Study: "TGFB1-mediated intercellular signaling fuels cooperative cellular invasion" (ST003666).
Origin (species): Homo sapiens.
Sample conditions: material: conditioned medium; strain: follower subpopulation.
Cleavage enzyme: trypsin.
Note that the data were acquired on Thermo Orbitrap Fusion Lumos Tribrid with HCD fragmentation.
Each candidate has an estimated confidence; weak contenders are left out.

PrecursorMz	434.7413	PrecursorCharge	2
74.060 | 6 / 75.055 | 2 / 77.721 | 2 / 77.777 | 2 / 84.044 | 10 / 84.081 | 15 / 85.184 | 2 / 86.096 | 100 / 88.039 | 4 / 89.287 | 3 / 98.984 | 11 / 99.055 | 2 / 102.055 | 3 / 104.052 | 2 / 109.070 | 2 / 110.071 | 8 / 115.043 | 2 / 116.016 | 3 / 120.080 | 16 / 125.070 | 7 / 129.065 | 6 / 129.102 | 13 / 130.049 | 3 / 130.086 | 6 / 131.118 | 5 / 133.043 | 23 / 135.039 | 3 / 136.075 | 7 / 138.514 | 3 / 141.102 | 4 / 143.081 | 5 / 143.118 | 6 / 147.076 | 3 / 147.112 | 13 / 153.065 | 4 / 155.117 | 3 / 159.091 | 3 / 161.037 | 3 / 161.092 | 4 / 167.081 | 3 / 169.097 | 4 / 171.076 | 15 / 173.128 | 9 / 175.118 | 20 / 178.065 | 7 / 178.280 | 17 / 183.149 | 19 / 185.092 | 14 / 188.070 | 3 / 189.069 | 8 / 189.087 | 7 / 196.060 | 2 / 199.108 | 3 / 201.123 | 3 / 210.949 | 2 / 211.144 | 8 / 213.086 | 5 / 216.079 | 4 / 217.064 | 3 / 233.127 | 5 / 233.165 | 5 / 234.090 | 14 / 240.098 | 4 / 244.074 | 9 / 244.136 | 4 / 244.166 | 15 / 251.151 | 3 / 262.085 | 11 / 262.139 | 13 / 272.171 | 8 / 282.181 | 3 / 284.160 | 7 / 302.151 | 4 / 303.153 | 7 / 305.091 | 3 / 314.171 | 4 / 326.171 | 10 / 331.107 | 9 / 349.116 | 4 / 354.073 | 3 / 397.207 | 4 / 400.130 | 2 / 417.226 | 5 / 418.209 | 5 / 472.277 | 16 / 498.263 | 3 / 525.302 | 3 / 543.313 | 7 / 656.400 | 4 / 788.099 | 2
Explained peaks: 86.096 [imm. L/I], 472.277 [y4+], 84.081 [imm. K-NH3], 185.092 [a2+], 129.102 [y1-H2O+], 262.139 [y2+], 147.112 [y1+], 326.171 [b3+], 543.313 [y5+], 130.086 [y1-NH3+], 213.086 [b2+], 656.400 [y6+], 397.207 [b4+], 88.039 [a1+], 525.302 [y5-H2O+], 282.181 [PLA internal]
Top candidate: DPLAPLDK
How sure: 65%